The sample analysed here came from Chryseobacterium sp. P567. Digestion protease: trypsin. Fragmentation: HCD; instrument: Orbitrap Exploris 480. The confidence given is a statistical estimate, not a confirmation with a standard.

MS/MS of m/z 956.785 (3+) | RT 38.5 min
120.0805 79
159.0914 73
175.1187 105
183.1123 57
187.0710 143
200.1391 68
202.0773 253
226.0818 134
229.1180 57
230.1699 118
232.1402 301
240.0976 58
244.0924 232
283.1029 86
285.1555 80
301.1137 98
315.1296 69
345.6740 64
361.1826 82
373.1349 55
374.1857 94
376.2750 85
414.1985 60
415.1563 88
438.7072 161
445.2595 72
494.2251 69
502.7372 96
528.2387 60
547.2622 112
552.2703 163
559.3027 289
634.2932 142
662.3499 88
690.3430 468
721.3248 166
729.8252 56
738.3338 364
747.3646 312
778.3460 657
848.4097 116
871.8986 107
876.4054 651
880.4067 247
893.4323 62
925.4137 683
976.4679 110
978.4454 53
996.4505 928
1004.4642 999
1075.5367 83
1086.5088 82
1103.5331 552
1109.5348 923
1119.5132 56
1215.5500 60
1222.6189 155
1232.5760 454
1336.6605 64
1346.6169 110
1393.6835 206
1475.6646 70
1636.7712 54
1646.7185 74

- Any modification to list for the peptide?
  Reportable modification: yes; a TMT 6/10/11-plex tag on the N-terminus.

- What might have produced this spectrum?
  * (tmt)-TNNMGEQVENEGNILAFGSSWEGR: secure

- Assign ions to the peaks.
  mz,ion
1004.46,b7
996.45,y9
1109.53,y10
925.41,y8
778.35,y7
876.41,b6
1103.53,b8
690.34,b4
1232.58,b9
747.36,b5
232.14,y2
559.30,b3
244.09,internal EN
1393.68,y13
721.32,y6
1222.62,y11
187.07,internal GE
634.29,y5
226.08,internal EN-H2O
230.17,cleaved tag
848.41,a6
547.26,y4
1346.62,b10
976.47,a7
175.12,y1
301.11,internal NEG
415.16,internal NEGN
662.35,a4
283.10,internal NEG-H2O
1075.54,a8
361.18,y3
1086.51,b8-NH3
285.16,internal GNI
120.08,immonium F
1646.72,b13
159.09,immonium W
445.26,b2
1475.66,b11
315.13,internal GEQ
1336.66,y12
1215.55,b9-NH3
414.20,internal GEQV
229.12,internal VE
373.13,internal ENE
1636.77,y15
978.45,y9-H2O

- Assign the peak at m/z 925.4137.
  The m/z 925.4137 peak is y8, meaning the last 8 residues (FGSSWEGR), charge 1+.

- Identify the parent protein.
  Carboxypeptidase regulatory-like domain-containing protein (EU348_19340, A0A411DS73, Chryseobacterium indologenes), residues 264 to 287; number of other genes with the same peptide: 1.

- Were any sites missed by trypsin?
  No missed sites.

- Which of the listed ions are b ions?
  b2, b3, b4, b5, b6, b7, b8, b9, b10, b11 and b13.